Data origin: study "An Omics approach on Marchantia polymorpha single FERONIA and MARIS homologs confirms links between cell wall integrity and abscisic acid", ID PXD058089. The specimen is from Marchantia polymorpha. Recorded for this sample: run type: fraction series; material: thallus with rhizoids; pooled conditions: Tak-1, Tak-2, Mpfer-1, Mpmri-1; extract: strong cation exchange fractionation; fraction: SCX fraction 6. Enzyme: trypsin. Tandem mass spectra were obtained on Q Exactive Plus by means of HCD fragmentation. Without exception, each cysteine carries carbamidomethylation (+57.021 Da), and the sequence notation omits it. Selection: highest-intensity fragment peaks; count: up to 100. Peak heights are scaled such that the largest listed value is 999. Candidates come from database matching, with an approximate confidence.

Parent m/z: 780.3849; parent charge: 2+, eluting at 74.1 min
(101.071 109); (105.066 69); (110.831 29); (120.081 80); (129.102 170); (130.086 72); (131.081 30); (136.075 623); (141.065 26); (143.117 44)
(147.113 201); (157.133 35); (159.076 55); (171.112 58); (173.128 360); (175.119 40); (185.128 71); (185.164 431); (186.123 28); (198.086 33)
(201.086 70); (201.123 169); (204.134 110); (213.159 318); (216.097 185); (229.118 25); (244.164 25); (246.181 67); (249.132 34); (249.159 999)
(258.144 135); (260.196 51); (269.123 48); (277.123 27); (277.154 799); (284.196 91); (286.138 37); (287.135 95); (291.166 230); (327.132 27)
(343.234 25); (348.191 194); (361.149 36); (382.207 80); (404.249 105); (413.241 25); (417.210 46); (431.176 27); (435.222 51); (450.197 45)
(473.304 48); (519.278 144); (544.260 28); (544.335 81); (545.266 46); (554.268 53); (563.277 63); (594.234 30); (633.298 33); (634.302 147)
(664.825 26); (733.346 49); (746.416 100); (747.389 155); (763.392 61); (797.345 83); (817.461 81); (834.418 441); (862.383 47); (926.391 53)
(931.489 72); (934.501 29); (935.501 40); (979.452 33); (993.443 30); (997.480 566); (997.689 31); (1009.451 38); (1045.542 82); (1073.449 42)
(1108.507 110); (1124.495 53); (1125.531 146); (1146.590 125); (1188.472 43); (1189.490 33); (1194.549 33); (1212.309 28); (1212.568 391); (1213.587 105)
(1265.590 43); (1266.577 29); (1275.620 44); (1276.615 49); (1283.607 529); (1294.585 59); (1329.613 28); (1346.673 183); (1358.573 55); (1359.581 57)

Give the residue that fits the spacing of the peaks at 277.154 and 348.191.
Subtraction gives 71.037, which matches the residue mass of alanine (A) (71.037).

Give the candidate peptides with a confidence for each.
YLASQYSLDDISGK, probability 0.99

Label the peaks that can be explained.
a(2) 249.159
b(2) 277.154
Y immonium 136.075
y(9) 997.480
y(12) 1283.607
y(8) 834.418
y(11) 1212.568
SL-28 internal 173.128
y(3) 291.166
y(1) 147.113
b(3) 348.191
SQ internal 216.097
y(1)-18 129.102
SL internal 201.123
y(7) 747.389
y(6) 634.302
y(10) 1125.531
y(5) 519.278
ISG internal 258.144
y(2) 204.134
y(10)-17 1108.507
Q immonium 101.071
y(4) 404.249
ASQ internal 287.135
y(1)-17 130.086
LA internal 185.128
b(5) 563.277
AS internal 159.076
y(10)-18^2 554.268
b(4) 435.222
ASQ-18 internal 269.123
b(5)-18 545.266
b(4)-18 417.210
ASQY internal 450.197
y(12)-18 1265.590
LA-28 internal 157.133
SQ-18 internal 198.086
y(11)-18 1194.549
y(12)-18^2 633.298
AS-28 internal 131.081
y(12)-17 1266.577
y(2)-18 186.123
SLDD internal 431.176
AS-18 internal 141.065
LD internal 229.118

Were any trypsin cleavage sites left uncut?
No missed cleavages.

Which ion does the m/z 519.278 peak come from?
The ion y(5) accounts for m/z 519.278: the last 5 residues (DISGK), charge 1+.